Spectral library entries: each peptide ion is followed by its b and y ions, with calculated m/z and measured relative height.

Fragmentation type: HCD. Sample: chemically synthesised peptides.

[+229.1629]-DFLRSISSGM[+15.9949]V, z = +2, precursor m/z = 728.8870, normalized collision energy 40
118.086 20 y1
265.122 12 y2
322.143 4 y3
345.197 100 b1
424.745 25 b5^2+
481.287 10 b6^2+
492.266 57 b2
524.803 14 b7^2+
568.319 14 b8^2+
596.830 62 b9^2+
605.350 56 b3
670.348 9 b10^2+
761.451 6 b4
848.483 6 b5
961.567 5 b6
1048.599 53 b7
1192.652 10 b9

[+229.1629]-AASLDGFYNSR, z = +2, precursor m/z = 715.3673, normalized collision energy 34
175.119 32 y1
262.151 7 y2
301.207 24 b1
372.244 18 b2
376.194 4 y3
459.276 18 b3
572.361 13 b4
687.387 92 b5
743.347 100 y6
858.374 9 y7
891.477 31 b7
971.458 8 y8
1054.541 12 b8
1058.490 11 y9
1129.527 18 y10
1168.584 8 b9
1255.616 9 b10

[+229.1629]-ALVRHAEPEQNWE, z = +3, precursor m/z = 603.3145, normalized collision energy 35
148.060 11 y1
301.207 4 b1
334.140 8 y2
335.234 4 b4^2+
403.764 3 b5^2+
414.291 2 b2
439.282 4 b6^2+
448.183 1 y3
503.803 55 b7^2+
513.360 2 b3
552.330 6 b8^2+
616.851 42 b9^2+
669.461 2 b4
680.880 45 b10^2+
737.902 100 b11^2+
830.941 2 b12^2+
1006.600 5 b7
1232.695 1 b9

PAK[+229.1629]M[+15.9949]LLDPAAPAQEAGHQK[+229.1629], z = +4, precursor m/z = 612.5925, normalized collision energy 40
169.097 75 b2
263.681 70 b3^2+
321.200 20 y3^2+
337.199 79 b4^2+
349.711 6 y4^2+
376.276 100 y1
385.230 15 y5^2+
393.741 20 b5^2+
449.751 6 y6^2+
450.283 6 b6^2+
504.334 65 y2
507.796 25 b7^2+
513.780 6 y7^2+
526.355 33 b3
549.299 22 y8^2+
591.841 11 b9^2+
592.326 6 y15^3+
597.825 89 y9^2+
627.360 11 b10^2+
633.344 19 y10^2+
641.393 38 y3
668.862 9 y11^2+
673.390 8 b4
698.415 57 y4
717.389 21 y12^2+
769.452 45 y5
839.955 12 b14^2+
898.494 27 y6
1014.586 9 b7
1026.553 13 y7
1097.590 18 y8
1194.643 52 y9

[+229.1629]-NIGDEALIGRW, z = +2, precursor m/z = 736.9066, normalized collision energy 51
205.097 11 y1
344.213 70 b1
361.198 4 y2
418.220 5 y3
457.297 18 b2
514.319 14 b3
629.346 100 b4
644.388 2 y5
715.425 5 y6
758.388 69 b5
829.425 28 b6
844.468 6 y7
942.509 4 b7
1016.516 1 y9
1129.600 5 y10

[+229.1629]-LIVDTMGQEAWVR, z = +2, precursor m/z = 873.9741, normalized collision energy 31
175.119 43 y1
343.254 100 b1
456.338 71 b2
531.304 29 y4
555.407 29 b3
670.434 71 b4
845.426 14 y7
1077.515 43 y9
1192.542 14 y10
1291.610 29 y11
1404.694 14 y12

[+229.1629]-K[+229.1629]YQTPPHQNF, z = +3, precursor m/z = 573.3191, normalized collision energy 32
166.086 10 y1
280.129 6 y2
408.188 4 y3
439.779 10 b3^2+
490.302 75 b4^2+
538.829 10 b5^2+
587.355 5 b6^2+
655.885 100 b7^2+
719.914 12 b8^2+
739.352 7 y6
878.550 6 b3
979.598 20 b4

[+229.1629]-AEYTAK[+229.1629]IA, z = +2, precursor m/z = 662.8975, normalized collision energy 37
301.207 41 b1
430.250 66 b2
560.397 25 y3
561.832 100 b6^2+
593.313 32 b3
618.374 44 b7^2+
694.361 32 b4
732.482 25 y5
765.398 25 b5
895.545 28 y6
1024.588 22 y7

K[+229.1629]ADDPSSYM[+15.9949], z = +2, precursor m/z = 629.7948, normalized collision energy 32
166.053 58 y1
329.117 41 y2
330.182 1 b4^2+
378.708 4 b5^2+
416.149 7 y3
422.224 2 b6^2+
429.302 6 b2
465.740 5 b7^2+
503.181 1 y4
544.329 18 b3
547.272 6 b8^2+
600.233 12 y5
659.356 100 b4
756.409 5 b5
843.441 23 b6
930.473 30 b7
1093.536 15 b8

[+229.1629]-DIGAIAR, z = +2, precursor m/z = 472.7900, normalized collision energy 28
175.119 100 y1
246.156 4 y2
345.197 43 b1
359.240 2 y3
430.277 6 y4
458.281 11 b2
487.299 16 y5
515.303 10 b3
586.340 48 b4
600.383 38 y6
699.424 41 b5
770.461 30 b6

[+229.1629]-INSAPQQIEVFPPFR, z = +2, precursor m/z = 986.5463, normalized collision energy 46
175.119 51 y1
322.187 5 y2
343.254 70 b1
419.240 15 y3
457.297 82 b2
516.293 52 y4
544.329 81 b3
615.366 100 b4
663.361 16 y5
712.419 5 b5
762.430 18 y6
840.478 23 b6
891.472 7 y7
968.536 19 b7
1004.556 5 y8
1081.620 3 b8
1132.615 4 y9
1210.663 3 b9
1357.726 10 y11
1428.763 2 y12
1515.795 2 y13